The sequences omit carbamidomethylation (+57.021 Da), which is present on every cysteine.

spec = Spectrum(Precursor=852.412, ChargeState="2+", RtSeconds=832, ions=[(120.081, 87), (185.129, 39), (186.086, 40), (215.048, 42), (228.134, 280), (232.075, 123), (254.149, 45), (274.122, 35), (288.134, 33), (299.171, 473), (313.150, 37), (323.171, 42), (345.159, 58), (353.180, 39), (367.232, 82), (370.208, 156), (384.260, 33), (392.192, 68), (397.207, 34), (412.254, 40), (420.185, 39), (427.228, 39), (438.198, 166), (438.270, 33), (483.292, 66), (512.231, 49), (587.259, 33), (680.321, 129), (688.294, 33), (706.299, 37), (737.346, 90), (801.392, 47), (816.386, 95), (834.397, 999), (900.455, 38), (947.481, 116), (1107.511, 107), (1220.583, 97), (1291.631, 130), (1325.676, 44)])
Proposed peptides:
#1 ACFPTNIVTLCHSIA | 90%
Modified residues: only the fixed ones | Monoisotopic mass: 1702.8171 Da | Matched intensity: 12% | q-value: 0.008
Interpreted peaks: y4 (427.228); y5 (587.259); y7 (801.392); y8 (900.455); y12 (1325.676); b2 (232.075); y2-H2O (185.129); y7-H2O^2 (392.192); F immonium (120.081)

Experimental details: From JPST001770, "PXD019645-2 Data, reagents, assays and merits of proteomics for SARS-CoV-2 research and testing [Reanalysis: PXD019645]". Proteins were proteolysed with trypsin. What were the spectra measured on? Orbitrap Fusion Lumos.